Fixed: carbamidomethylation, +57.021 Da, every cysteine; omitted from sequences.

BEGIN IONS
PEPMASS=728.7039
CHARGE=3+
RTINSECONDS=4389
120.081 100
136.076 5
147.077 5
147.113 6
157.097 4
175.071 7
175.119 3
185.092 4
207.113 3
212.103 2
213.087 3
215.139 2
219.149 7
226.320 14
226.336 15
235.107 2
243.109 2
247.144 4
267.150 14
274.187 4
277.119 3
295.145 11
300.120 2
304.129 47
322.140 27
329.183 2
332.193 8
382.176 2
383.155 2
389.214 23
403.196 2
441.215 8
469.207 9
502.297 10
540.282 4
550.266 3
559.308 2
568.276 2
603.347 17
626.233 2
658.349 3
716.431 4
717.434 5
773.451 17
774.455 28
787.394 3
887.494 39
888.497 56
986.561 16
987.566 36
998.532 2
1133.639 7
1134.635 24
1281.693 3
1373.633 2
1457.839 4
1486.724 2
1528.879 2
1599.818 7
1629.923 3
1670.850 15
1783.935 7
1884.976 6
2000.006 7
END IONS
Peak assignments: y14 = 1670.850, y17 = 2000.006, y15 = 1783.935, y13 = 1599.818, y16 = 1884.976, a2 = 157.097, y2 = 274.187, b2 = 185.092, y6 = 658.349, y1 = 175.119, y7 = 787.394, b3 = 300.120, y12 = 1486.724, b4-H2O = 383.155, y11 = 1373.633
Peptide candidates: {"SPDTIALIWERDEPGTEVR": 0.90}
Mods: none | Elemental formula: C95H150N26O33 | Error: +1.8 ppm | Bond coverage: 11 of 18 | Protein: Acetyl-coenzyme A synthetase (Acss1, D3ZZN3) | Organism: Rattus norvegicus
Probably mixed in: SSFFVNGLTLGGQK/2 at m/z 727.89, with y1 = 147.113, b2 = 175.071, b3 = 322.140, y3 = 332.193, y4 = 389.214, b4 = 469.207, y5 = 502.297, b5 = 568.276, y6 = 603.347, y7 = 716.431, y8 = 773.451, y9 = 887.494, y10 = 986.561

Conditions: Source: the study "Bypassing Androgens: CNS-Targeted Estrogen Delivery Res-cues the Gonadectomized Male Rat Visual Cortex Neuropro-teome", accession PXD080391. The material is from Rattus norvegicus. Sample conditions: strain: Brown Norway; material: visual cortex. Peptides were produced with trypsin as the protease. The data come from Orbitrap Exploris 480.